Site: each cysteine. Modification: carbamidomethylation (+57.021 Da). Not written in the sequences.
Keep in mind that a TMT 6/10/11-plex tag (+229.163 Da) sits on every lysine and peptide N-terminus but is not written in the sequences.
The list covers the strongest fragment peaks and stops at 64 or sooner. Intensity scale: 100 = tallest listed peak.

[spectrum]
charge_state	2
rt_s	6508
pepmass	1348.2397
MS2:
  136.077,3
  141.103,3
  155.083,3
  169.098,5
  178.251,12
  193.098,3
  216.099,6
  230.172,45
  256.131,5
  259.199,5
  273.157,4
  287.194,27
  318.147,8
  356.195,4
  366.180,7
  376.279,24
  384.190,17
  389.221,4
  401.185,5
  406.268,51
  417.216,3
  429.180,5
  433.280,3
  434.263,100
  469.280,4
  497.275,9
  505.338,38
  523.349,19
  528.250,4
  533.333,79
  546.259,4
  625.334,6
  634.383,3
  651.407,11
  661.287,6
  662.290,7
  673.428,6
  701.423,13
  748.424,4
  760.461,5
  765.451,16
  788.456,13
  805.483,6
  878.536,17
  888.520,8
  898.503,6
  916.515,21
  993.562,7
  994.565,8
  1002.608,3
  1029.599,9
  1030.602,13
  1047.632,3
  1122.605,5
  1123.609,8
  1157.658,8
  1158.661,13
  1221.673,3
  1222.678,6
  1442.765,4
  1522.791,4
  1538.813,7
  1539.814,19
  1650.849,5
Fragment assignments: y(1) (376.28); y(2) (523.35); y(3) (651.41); y(4) (765.45); y(5) (878.54); y(6) (993.56); y(7) (1122.61); y(8) (1221.67); y(11) (1538.81); b(1) (287.19); b(2) (434.26); b(3) (533.33); b(5) (701.42); b(6) (788.46); b(7) (916.52); b(8) (1029.60); b(9) (1157.66); y(3)-NH3 (634.38); y(4)-NH3 (748.42); b(7)-H2O (898.50); a(1) (259.20); a(2) (406.27); a(3) (505.34); a(5) (673.43); a(6) (760.46); a(7) (888.52); int(PA-CO) (141.10); int(PG) (155.08); int(PA) (169.10); int(SQ) (216.10); int(PAS) (256.13); int(PGY) (318.15); int(LNQ) (356.20); int(PASQ) (384.19); int(PGYV) (417.22); int(PASQI) (497.28); int(PGYVE) (546.26); int(PASQIQ) (625.33); int(PGYVED) (661.29); Y immonium (136.08); tag ion (230.17); y(6) isotope (994.57)
Peptide call: GFVPASQIQPGYVEDLNQFK
Estimated confidence: secure, 99%
Mods: only the fixed ones | Molecular formula: C119[13C]8H193N27[15N]2O35 | Matched intensity: 82% | Bond coverage: 16 of 19 | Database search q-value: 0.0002 | Species: Desulfitobacterium hafniense | Neutral mass: 2694.465 Da | Order not shown by the fragments: P4-A5, P10-Y12

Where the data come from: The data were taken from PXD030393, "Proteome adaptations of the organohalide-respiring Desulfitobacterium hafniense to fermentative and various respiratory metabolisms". The biological source of the sample is Desulfitobacterium hafniense DCB-2. Conditions of this sample: strain: DCB-2; material: cells; extract: OFF-Gel peptide fraction; fraction: 02. The digestion used trypsin. Fragmentation by HCD; spectra measured on Orbitrap Fusion Lumos.